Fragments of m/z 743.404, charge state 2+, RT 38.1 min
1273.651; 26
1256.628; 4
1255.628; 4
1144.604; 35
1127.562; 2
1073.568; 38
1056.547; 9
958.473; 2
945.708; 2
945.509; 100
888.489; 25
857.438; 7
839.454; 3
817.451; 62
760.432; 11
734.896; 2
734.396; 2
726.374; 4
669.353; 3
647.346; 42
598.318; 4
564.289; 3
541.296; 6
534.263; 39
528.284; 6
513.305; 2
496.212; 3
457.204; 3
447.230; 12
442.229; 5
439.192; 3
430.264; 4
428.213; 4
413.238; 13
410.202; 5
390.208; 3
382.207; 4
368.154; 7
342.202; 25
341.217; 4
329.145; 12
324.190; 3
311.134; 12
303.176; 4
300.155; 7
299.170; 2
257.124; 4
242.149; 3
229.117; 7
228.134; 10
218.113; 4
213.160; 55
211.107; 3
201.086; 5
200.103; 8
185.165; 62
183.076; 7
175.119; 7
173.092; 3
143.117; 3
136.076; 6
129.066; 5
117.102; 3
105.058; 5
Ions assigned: 129.066 is int. GA, 173.092 is int. EA-CO, 175.119 is y1, 183.076 is int. EA-H2O, 185.165 is a2, 200.103 is int. AQ, 201.086 is int. EA, 211.107 is int. VE-H2O, 213.160 is b2, 229.117 is int. VE, 242.149 is int. AGI, 257.124 is int. AQG, 299.170 is int. GAGI, 300.155 is int. VEA, 303.176 is y3, 311.134 is int. EAQ-H2O, 324.190 is b3-H2O, 329.145 is int. EAQ, 342.202 is b3, 390.208 is y4, 413.238 is b4, 428.213 is int. VEAQ, 447.230 is y5, 513.305 is a5, 528.284 is y12-H2O++, 534.263 is y6, 541.296 is b5, 564.289 is y13-NH3++, 598.318 is b6, 647.346 is y7, 669.353 is b7, 726.374 is b8, 734.396 is p-H2O++, 734.896 is p-NH3++, 760.432 is y8, 817.451 is y9, 839.454 is b9, 888.489 is y10, 945.509 is y11, 1056.547 is y12-NH3, 1073.568 is y12, 1144.604 is y13, 1255.628 is y14-H2O, 1256.628 is y14-NH3, 1273.651 is y14
Shortlist:
* LVEAQGAGIISGSGAR: high
PTMs: none
Neutral mass: 1484.793 Da
Residues whose order the peaks leave open: L1-V2, G14-A15

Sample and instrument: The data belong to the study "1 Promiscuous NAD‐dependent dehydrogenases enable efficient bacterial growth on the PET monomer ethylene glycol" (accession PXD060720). Biological source: Paracoccus denitrificans SD1. Cleavage enzyme: trypsin. MS2 spectra: HCD, acquired on Orbitrap Exploris 480.